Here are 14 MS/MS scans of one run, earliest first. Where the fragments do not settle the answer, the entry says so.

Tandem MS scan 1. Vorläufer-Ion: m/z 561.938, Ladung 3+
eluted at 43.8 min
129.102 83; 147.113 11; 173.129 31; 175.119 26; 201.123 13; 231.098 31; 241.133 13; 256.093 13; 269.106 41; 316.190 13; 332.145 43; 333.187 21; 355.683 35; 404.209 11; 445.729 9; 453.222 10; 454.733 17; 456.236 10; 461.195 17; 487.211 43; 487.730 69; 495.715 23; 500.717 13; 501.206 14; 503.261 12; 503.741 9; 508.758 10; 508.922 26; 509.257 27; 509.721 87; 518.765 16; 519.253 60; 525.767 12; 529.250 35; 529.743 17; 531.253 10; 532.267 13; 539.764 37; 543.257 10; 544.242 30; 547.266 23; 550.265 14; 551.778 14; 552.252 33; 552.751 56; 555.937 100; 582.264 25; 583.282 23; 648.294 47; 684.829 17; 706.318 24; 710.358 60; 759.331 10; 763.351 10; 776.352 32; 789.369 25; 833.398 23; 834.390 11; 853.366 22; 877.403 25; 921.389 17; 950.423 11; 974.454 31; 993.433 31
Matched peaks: none
Candidate sequences: unassigned

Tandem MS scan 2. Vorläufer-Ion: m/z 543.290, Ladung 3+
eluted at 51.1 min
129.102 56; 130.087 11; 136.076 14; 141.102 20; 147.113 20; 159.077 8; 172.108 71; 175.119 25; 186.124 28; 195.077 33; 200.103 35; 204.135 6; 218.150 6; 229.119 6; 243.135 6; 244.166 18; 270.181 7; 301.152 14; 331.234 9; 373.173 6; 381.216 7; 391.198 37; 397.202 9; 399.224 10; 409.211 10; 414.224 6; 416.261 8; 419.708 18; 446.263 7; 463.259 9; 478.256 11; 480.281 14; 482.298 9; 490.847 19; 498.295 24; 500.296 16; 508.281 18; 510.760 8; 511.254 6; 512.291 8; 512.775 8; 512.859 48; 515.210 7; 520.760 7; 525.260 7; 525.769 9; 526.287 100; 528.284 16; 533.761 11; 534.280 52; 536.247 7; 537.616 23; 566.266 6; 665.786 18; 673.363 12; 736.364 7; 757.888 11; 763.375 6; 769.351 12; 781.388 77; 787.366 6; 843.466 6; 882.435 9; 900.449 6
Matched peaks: none
Candidate sequences: no reliable match

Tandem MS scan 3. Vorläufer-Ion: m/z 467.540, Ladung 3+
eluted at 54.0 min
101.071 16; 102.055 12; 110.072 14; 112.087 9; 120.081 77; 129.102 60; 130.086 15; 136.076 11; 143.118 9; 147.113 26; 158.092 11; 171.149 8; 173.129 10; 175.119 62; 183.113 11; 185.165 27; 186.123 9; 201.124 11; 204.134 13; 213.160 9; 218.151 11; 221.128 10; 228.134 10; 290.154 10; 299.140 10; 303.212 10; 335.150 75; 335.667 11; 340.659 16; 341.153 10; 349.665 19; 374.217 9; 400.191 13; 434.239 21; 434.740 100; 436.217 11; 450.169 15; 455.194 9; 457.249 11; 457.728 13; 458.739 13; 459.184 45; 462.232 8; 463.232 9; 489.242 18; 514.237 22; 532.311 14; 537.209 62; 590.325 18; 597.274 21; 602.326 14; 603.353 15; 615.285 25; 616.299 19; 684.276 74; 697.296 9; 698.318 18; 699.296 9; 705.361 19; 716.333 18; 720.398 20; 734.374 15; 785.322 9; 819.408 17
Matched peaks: 175.119 (y1 +R); 335.150 (y2 +C[Carbamidomethyl]); 537.209 (y4 +SD); 684.276 (y5 +F); 785.322 (y6 +T); 400.191 (b3 +NRE); 514.237 (b4 +N); 615.285 (b5 +T); 716.333 (b6 +T); 158.092 (y1-17); 597.274 (b5-18); 299.140 (b5-18^2); 698.318 (b6-18); 349.665 (b6-18^2); 102.055 (immonium E); 112.087 (immonium R-17); 120.081 (immonium F)
Candidate sequences:
  NRENTTFSDC[Carbamidomethyl]R with an M+1 precursor: near certain
Residues whose order the peaks leave open: N1-E3, S8-D9

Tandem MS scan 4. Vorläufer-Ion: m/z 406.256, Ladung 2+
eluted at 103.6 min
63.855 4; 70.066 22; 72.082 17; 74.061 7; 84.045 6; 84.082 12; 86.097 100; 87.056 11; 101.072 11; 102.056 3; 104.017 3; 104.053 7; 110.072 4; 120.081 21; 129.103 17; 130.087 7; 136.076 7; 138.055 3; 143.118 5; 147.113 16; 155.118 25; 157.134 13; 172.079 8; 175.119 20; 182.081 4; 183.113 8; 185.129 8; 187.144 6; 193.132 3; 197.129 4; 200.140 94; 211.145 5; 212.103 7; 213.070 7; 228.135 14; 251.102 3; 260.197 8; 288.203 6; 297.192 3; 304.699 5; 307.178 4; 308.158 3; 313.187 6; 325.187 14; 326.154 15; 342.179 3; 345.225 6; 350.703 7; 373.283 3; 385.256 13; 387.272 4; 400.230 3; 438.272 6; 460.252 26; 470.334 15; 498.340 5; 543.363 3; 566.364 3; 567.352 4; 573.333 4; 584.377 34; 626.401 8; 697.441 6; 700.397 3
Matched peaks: 147.113 (y1 +K); 260.197 (y2 +I); 373.283 (y3 +L); 470.334 (y4 +P); 584.377 (y5 +N); 228.135 (b2 +[Carbamidomethyl]-GI); 342.179 (b3 +N); 129.103 (y1-18); 130.087 (y1-17); 567.352 (y5-17); 87.056 (a1); 200.140 (a2); 211.145 (int(PL)); 212.103 (int(NP)); 325.187 (int(INP)); 438.272 (int(INPL)); 70.066 (immonium P); 84.082 (immonium K-17); 86.097 (immonium L/I)
Candidate sequences:
  [Carbamidomethyl]-GINPLIK: likely

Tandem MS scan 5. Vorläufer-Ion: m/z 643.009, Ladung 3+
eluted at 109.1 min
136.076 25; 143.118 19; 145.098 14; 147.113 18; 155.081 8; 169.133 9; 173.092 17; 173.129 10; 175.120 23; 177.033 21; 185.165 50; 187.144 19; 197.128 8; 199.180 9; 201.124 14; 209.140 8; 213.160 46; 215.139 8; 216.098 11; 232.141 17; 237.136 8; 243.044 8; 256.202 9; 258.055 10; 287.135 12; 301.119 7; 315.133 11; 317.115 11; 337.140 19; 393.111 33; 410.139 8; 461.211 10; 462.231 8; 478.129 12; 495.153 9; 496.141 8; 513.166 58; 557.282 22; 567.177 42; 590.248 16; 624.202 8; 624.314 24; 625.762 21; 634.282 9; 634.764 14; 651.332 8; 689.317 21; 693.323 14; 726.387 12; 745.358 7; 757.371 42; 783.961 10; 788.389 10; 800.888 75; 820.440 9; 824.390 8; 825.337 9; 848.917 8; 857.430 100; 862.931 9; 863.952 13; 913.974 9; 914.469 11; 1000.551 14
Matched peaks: 175.120 (y1 +R); 232.141 (y2 +G); 461.211 (y4 +ND); 590.248 (y5 +E); 689.317 (y6 +V); 788.389 (y7 +V); 651.332 (y12^2); 757.371 (y14^2 +PD); 800.888 (y15^2 +S); 857.430 (y16^2 +I); 913.974 (y17^2 +L); 213.160 (b2 +VL); 848.917 (y16-17^2); 185.165 (a2); 914.469 (y17^2 iso1)
Candidate sequences:
  VLISPDRGTAQVVENDGR with an M+1 precursor: near certain
Residues whose order the peaks leave open: P5-D6, R7-Q11, N15-D16

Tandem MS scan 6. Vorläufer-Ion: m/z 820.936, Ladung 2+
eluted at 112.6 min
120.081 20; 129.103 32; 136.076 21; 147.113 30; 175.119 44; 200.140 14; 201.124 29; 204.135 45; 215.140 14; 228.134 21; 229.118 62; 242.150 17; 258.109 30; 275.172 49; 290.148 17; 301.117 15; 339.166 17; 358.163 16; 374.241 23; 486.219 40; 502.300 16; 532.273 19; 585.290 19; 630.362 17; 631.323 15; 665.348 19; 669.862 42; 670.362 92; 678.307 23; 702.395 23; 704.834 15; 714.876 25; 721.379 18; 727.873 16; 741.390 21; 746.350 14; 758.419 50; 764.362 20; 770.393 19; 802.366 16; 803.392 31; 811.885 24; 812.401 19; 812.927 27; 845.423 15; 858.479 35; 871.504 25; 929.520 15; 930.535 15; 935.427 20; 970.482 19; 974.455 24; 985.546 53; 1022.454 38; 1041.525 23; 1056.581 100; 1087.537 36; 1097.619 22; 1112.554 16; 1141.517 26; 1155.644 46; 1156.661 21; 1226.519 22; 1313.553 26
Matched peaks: 147.113 (y1 +K); 204.135 (y2 +G); 275.172 (y3 +A); 374.241 (y4 +V); 502.300 (y5 +Q); 630.362 (y6 +Q); 758.419 (y7 +Q); 871.504 (y8 +I); 985.546 (y9 +N); 1056.581 (y10 +A); 1155.644 (y11 +V); 229.118 (b2 +VQ[Deamidated]); 358.163 (b3 +E); 486.219 (b4 +Q); 585.290 (b5 +V); 129.103 (y1-18); 741.390 (y7-17); 201.124 (a2); 228.134 (int(VAG))
Candidate sequences:
  VQ[Deamidated]EQVANIQQQVAGK: near certain
Residues whose order the peaks leave open: V1-Q2

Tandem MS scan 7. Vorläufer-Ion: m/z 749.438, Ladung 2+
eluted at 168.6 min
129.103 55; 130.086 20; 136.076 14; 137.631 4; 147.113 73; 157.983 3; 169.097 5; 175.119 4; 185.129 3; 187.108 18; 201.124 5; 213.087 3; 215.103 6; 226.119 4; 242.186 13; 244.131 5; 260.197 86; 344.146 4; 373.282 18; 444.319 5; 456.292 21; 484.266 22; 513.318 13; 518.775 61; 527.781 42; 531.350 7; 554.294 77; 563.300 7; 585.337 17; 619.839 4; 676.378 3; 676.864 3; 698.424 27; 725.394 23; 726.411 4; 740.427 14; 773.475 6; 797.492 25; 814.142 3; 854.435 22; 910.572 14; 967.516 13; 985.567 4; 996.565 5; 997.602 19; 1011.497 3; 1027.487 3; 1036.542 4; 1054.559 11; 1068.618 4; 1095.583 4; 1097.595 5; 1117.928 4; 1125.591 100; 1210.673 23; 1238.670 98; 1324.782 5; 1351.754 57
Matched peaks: 147.113 (y1 +K); 260.197 (y2 +L); 373.282 (y3 +I); 444.319 (y4 +A); 531.350 (y5 +S); 773.475 (y7 +EI); 985.567 (y9 +PD); 244.131 (b2 +[Carbamidomethyl]-VS); 513.318 (b4 +IR); 725.394 (b6 +PD); 854.435 (b7 +E); 967.516 (b8 +I); 484.266 (b8^2); 1054.559 (b9 +S); 527.781 (b9^2); 1125.591 (b10 +A); 563.300 (b10^2); 1238.670 (b11 +I); 619.839 (b11^2); 1351.754 (b12 +L); 676.378 (b12^2); 130.086 (y1-17); 242.186 (y2-18); 226.119 (b2-18); 1036.542 (b9-18); 518.775 (b9-18^2); 554.294 (b10-18^2); 129.103 (a1); 1097.595 (a10); 1210.673 (a11); 740.427 (p-18^2); 185.129 (int(AI)); 201.124 (int(SI)); 213.087 (int(PD))
Candidate sequences:
  [Carbamidomethyl]-VSIRPDEISAILK: long shot

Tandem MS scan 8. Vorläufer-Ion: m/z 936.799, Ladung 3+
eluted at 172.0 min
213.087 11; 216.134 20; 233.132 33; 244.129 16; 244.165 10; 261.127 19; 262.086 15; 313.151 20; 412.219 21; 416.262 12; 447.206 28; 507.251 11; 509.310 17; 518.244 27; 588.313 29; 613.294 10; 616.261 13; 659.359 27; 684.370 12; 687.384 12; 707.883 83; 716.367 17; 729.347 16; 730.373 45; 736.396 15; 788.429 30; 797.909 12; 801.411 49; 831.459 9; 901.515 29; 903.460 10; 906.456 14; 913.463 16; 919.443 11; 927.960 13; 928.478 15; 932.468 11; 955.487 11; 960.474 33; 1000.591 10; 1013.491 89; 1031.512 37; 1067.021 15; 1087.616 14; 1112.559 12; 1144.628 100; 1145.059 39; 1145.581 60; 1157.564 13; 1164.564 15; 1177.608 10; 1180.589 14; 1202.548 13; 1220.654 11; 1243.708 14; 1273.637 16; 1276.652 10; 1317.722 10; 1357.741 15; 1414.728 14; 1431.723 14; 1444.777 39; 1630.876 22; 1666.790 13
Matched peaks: 801.411 (y7); 1013.491 (y9 +PD); 507.251 (y9^2); 1112.559 (y10 +V); 1666.790 (y15); 1180.589 (y22^2); 1273.637 (y23^2 +W); 261.127 (b2 +M[Oxidation]I); 447.206 (b3 +W); 518.244 (b4 +A); 1145.059 (b21^2); 233.132 (a2)
Candidate sequences:
  M[Oxidation]IWAPSNPVKPDVDQVPDPVSDLDR with an M+2 precursor: very likely
Residues whose order the peaks leave open: M1-I2, P5-K10, P11-Q15, P17-D18, P19-S21, D22-R25

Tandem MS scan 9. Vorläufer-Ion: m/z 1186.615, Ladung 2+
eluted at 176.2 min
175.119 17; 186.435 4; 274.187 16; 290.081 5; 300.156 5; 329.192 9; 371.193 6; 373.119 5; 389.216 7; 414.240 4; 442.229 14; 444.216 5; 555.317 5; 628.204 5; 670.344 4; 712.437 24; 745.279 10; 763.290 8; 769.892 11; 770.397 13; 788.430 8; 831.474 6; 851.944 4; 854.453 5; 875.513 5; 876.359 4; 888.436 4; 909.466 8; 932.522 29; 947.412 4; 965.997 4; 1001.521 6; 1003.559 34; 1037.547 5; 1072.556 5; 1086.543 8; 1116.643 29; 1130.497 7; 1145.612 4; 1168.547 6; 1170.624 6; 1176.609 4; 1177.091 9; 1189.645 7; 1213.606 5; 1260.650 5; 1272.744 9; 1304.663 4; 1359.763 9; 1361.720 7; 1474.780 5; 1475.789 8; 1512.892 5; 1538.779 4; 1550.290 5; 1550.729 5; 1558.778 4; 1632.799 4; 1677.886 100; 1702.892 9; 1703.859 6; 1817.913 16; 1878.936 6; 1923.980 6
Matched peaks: 1189.645 (y11); 1304.663 (y12 +D); 1702.892 (y16); 851.944 (y16^2); 1817.913 (y17 +N[Deamidated]); 909.466 (y17^2); 965.997 (y18^2 +I); 1001.521 (y19^2 +A); 300.156 (b3 +GEI); 371.193 (b4 +A); 442.229 (b5 +A); 555.317 (b6 +I); 670.344 (b7 +N[Deamidated]); 712.437 (y6-18)
Candidate sequences:
  GEIAAIN[Deamidated]GLDLDGSDLSLNKEVK: very likely
Residues whose order the peaks leave open: G1-I3, G8-L11, G13-K23

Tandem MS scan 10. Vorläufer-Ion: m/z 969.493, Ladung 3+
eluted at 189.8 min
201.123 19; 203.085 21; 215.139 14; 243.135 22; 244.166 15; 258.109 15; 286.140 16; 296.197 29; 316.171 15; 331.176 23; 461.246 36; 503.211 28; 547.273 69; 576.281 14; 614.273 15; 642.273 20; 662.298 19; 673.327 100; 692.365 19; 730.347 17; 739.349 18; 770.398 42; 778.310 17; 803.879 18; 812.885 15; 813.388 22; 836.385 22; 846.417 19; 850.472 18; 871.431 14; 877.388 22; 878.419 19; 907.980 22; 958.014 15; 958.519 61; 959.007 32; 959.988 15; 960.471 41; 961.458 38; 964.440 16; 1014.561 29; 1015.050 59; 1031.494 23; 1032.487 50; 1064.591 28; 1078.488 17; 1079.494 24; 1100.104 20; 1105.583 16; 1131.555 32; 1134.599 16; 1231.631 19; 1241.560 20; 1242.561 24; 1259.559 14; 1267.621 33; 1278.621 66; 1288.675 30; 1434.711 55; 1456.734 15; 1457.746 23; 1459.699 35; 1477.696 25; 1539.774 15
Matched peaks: 461.246 (y4); 1288.675 (y12); 850.472 (y16^2); 907.980 (y17^2 +N[Deamidated]); 958.519 (y18^2 +T); 1015.050 (y19^2 +L); 1064.591 (y20^2 +V); 1100.104 (y21^2 +A); 203.085 (b2 +AM); 316.171 (b3 +L); 778.310 (b7); 877.388 (b8 +V); 201.123 (y2-17); 692.365 (y13-18^2); 813.388 (b8-64); 1278.621 (b24-18^2)
Candidate sequences:
  AMLEDM[Oxidation]AVLTN[Deamidated]GQLITEDAGLKLENAK with an M+1 precursor: very likely
Residues whose order the peaks leave open: A1-M2, E4-M6, G12-I15, T16-L23, E24-K27

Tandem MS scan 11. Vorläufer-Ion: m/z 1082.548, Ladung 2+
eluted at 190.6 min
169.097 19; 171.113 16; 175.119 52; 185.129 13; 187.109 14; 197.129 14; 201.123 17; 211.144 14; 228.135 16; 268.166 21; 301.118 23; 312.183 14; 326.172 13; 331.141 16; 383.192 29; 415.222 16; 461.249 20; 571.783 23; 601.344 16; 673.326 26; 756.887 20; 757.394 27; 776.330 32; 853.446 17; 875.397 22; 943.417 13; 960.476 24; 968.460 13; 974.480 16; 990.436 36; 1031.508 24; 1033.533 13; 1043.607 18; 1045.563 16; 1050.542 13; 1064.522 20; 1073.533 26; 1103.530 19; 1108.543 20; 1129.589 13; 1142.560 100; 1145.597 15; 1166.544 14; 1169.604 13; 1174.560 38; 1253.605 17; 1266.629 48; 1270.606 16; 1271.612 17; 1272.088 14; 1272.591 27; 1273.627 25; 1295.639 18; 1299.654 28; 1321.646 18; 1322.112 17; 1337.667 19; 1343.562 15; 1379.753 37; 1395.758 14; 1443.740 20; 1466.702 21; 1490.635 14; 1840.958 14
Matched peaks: 175.119 (y1 +R); 312.183 (y2 +H); 943.417 (y7); 1266.629 (y10 +PLL); 1337.667 (y11 +A); 1466.702 (y12 +E); 1073.533 (p-17^2)
Candidate sequences:
  LEGLNGLEAPLLIC[Carbamidomethyl]NEDHR with an M+1 precursor: likely
  LEGLN[Deamidated]GLEAPLLIC[Carbamidomethyl]NEDHR: long shot

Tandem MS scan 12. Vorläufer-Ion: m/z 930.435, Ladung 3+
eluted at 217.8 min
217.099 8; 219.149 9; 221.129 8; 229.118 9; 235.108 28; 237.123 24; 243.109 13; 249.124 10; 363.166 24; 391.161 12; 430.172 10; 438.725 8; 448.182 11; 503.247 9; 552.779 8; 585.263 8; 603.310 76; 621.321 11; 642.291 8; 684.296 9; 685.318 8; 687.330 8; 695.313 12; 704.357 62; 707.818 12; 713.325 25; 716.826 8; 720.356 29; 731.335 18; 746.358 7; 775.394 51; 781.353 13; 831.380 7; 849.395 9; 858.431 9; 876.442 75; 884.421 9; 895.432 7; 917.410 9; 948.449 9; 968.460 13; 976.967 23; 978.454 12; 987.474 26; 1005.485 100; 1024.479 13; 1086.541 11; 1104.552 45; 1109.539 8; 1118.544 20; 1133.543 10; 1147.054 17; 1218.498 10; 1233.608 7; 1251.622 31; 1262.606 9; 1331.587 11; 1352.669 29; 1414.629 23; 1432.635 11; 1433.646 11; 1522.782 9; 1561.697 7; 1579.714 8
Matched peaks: 720.356 (y6); 849.395 (y7 +E); 978.454 (y8 +E); 1024.479 (y18^2); 1262.606 (y22^2); 968.460 (b9); 831.380 (y7-18); 1579.714 (y13-17); 987.474 (y17-17^2); 237.123 (a2)
Candidate sequences:
  TYDTFIGGLHSLYNDLEEPPESYK with an M+1 precursor: toss-up
  TYDTFIGGLHSLYN[Deamidated]DLEEPPESYK: long shot

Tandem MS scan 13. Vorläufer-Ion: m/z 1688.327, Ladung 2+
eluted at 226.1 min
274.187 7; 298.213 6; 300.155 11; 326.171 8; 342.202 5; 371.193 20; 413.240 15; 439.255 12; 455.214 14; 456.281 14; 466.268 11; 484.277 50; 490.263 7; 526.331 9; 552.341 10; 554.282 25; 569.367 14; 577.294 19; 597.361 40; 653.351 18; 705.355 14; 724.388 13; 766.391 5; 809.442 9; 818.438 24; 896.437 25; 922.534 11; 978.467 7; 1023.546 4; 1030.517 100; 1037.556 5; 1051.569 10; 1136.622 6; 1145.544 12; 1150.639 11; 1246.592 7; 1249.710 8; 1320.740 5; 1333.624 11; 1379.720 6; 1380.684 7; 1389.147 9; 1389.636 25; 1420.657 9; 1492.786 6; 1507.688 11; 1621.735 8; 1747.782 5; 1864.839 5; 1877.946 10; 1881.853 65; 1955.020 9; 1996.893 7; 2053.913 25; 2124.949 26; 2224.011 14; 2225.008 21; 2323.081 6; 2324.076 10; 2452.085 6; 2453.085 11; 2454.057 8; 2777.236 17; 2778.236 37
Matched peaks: 274.187 (y2 +VR); 490.263 (y4 +SE); 577.294 (y5 +S); 705.355 (y6 +Q); 818.438 (y7 +L); 1030.517 (y9 +PD); 1145.544 (y10 +D); 1246.592 (y11 +T); 1333.624 (y12 +S); 1420.657 (y13 +S); 1507.688 (y14 +S); 1621.735 (y15 +N); 1881.853 (y17 +PY); 1996.893 (y18 +D); 2053.913 (y19 +G); 2124.949 (y20 +A); 2224.011 (y21 +V); 2323.081 (y22 +V); 1389.147 (y26^2); 371.193 (b4); 484.277 (b5 +L); 597.361 (b6 +L); 809.442 (b8 +PD); 922.534 (b9 +I); 1051.569 (b10 +E); 1150.639 (b11 +V); 1249.710 (b12 +V); 1320.740 (b13 +A); 1492.786 (b15 +GD); 1864.839 (y17-17); 466.268 (b5-18); 456.281 (a5); 569.367 (a6); 300.155 (int(LAD)); 326.171 (int(LPD)); 342.202 (int(DLL)); 413.240 (int(LADL)); 439.255 (int(DLLP)); 455.214 (int(PDIE)); 554.282 (int(PDIEV)); 653.351 (int(PDIEVV)); 2225.008 (y21 iso1); 2324.076 (y22 iso1)
Candidate sequences:
  ALADLLPDIEVVAGDPYNSSSTDPDLQSSEVR with an M+2 precursor: near certain
Residues whose order the peaks leave open: A1-D4, P7-D8, P16-Y17, P24-D25, S29-E30, V31-R32

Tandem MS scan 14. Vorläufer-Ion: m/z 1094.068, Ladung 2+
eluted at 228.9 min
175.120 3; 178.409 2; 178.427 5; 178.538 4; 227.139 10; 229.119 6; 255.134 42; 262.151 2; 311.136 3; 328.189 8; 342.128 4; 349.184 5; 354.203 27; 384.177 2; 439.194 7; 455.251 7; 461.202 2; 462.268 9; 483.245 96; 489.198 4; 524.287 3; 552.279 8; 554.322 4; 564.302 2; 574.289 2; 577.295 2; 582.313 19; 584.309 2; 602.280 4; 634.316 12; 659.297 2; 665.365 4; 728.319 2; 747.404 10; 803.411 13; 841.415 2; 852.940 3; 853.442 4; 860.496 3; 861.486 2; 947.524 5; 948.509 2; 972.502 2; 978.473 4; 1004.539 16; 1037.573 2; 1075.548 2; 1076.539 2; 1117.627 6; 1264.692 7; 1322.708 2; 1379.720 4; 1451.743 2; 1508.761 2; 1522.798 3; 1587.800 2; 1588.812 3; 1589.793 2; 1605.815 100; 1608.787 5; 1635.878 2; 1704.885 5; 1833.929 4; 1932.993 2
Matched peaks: 175.120 (y1 +R); 262.151 (y2 +S); 349.184 (y3 +S); 462.268 (y4 +L); 577.295 (y5 +D); 634.316 (y6 +G); 747.404 (y7 +I); 947.524 (y9 +SI); 1004.539 (y10 +G); 1117.627 (y11 +L); 1264.692 (y12 +F); 1379.720 (y13 +D); 1508.761 (y14 +E); 1605.815 (y15 +P); 803.411 (y15^2); 1704.885 (y16 +V); 852.940 (y16^2); 1833.929 (y17 +E); 1932.993 (y18 +V); 255.134 (b2 +[Delta:H(2)C(2)]-VE); 354.203 (b3 +V); 483.245 (b4 +E); 582.313 (b5 +V); 1587.800 (y15-18); 564.302 (b5-18); 227.139 (a2); 455.251 (a4); 554.322 (a5); 229.119 (int(EV)); 328.189 (int(VEV)); 342.128 (int(PED)); 489.198 (int(PEDF)); 602.280 (int(PEDFL)); 853.442 (y16^2 iso1); 1588.812 (y15-18 iso1)
Candidate sequences:
  [Delta:H(2)C(2)]-VEVEVPEDFLGSIIGDLSSR: very likely
Residues whose order the peaks leave open: V1-E2, S12-I13

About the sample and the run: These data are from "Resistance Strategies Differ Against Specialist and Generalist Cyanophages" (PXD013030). Conditions of this sample: organism: Synechococcus; treatment: cyanophage infection. Proteins were cut into peptides with trypsin. For these measurements the instrument was Q Exactive and fragmentation was done by HCD.